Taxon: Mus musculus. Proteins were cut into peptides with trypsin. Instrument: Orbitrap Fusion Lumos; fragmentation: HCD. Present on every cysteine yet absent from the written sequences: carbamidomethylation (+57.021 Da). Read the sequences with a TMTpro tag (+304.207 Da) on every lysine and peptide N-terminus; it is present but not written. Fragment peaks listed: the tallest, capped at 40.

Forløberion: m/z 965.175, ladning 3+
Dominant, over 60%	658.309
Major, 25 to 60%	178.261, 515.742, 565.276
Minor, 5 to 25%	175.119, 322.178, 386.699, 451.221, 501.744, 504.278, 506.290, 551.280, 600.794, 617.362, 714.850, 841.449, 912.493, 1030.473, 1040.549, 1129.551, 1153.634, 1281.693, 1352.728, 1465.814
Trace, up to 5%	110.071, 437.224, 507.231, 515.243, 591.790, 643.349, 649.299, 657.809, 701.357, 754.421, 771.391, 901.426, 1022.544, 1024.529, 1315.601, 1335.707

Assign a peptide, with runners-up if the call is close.
SNHEEEVADLLAQIQASHITVER, very high, 99%

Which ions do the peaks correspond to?
b9^2 (658.309), b6^2 (515.742), b7^2 (565.276), y9 (1040.549), b5^2 (451.221), b10^2 (714.850), b8^2 (600.794), y12 (1352.728), y10 (1153.634), y8 (912.493), b4^2 (386.699), y7 (841.449), y11 (1281.693), y1 (175.119), y4 (504.278), b2 (506.290), b3^2 (322.178), b6 (1030.473), b7 (1129.551), y13 (1465.814), y5 (617.362), b9 (1315.601), y6 (754.421), b11^2 (771.391), b3 (643.349), b9-H2O^2 (649.299), b6-NH3^2 (507.231), b5 (901.426), y12-NH3 (1335.707), imm. H (110.071), y9-H2O (1022.544), b8-H2O^2 (591.790)

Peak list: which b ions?
b2, b3, b4, b5, b6, b7, b8, b9, b10 and b11.

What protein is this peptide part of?
Neurofilament medium polypeptide (Nefm, P08553), residues 234 to 256.